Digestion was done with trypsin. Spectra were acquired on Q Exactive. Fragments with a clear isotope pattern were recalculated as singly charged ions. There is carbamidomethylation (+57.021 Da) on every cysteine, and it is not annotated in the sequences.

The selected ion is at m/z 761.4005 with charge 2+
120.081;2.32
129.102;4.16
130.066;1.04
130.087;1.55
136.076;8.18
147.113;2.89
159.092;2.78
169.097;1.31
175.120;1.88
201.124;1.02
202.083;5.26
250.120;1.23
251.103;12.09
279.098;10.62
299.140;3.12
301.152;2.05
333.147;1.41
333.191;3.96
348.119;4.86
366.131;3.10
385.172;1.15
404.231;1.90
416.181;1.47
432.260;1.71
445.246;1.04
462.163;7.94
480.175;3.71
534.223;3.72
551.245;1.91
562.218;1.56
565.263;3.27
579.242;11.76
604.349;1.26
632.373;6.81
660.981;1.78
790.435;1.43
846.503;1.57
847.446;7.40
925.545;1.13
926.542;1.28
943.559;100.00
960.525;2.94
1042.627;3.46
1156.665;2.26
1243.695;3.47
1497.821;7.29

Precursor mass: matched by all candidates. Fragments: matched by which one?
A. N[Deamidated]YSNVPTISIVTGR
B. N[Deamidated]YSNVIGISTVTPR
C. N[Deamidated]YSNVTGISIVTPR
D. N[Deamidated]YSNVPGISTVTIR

Candidate A.

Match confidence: 98%
What each peak is: 175.120 y1 | 333.191 y3 | 432.260 y4 | 632.373 y6 | 846.503 y8 | 943.559 y9 | 1042.627 y10 | 1156.665 y11 | 1243.695 y12 | 279.098 b2 | 366.131 b3 | 480.175 b4 | 579.242 b5 | 925.545 y9-18 | 926.542 y9-17 | 348.119 b3-18 | 462.163 b4-18 | 562.218 b5-17 | 251.103 a2 | 551.245 a5 | 201.124 IS internal | 202.083 SN internal | 301.152 SNV internal | 136.076 imm. Y